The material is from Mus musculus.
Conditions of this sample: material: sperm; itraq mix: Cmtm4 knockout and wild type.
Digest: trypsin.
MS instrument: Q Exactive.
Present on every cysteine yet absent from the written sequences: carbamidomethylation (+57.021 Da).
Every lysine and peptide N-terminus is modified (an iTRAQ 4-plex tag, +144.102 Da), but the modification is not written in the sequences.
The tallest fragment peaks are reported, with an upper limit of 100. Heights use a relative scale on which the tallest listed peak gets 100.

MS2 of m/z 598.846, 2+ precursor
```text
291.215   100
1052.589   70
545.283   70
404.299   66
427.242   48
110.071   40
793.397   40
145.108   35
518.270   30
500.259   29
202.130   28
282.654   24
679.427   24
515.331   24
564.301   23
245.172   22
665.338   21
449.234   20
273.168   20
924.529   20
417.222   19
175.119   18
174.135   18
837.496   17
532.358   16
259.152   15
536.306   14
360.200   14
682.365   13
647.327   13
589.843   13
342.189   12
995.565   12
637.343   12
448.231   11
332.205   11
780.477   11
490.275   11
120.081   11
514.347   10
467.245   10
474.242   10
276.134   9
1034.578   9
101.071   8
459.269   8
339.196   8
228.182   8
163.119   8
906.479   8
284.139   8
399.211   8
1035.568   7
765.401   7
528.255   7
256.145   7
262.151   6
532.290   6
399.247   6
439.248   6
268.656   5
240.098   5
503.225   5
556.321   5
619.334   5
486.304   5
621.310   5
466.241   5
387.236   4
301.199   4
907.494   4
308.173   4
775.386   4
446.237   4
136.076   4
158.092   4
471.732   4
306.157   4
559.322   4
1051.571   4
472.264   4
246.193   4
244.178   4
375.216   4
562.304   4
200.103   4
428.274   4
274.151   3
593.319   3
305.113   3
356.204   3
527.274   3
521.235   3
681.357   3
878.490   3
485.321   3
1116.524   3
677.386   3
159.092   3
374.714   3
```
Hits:
#1 GASGTFQLK - 99%
Mods: only the fixed ones | Source protein: Heterochromatin protein 1-binding protein 3 (Hp1bp3, Q3TEA8) | Location: 321-329 | Species: Mus musculus | Residues whose order the peaks leave open: none
Ion assignments: [(101.071, "immonium Q"), (120.081, "immonium F"), (145.108, "intact tag"), (174.135, "a1"), (202.130, "b1"), (245.172, "a2"), (273.168, "b2"), (276.134, "internal FQ"), (291.215, "y1"), (332.205, "a3"), (342.189, "b3-H2O"), (360.200, "b3"), (399.211, "b4-H2O"), (404.299, "y2"), (417.222, "b4"), (490.275, "a5"), (500.259, "b5-H2O"), (514.347, "y3-H2O"), (515.331, "y3-NH3"), (518.270, "b5"), (532.358, "y3"), (589.843, "parent-H2O²⁺"), (637.343, "a6"), (647.327, "b6-H2O"), (665.338, "b6"), (679.427, "y4"), (765.401, "a7"), (775.386, "b7-H2O"), (780.477, "y5"), (793.397, "b7"), (837.496, "y6"), (878.490, "a8"), (906.479, "b8"), (907.494, "y7-NH3"), (924.529, "y7"), (995.565, "y8")]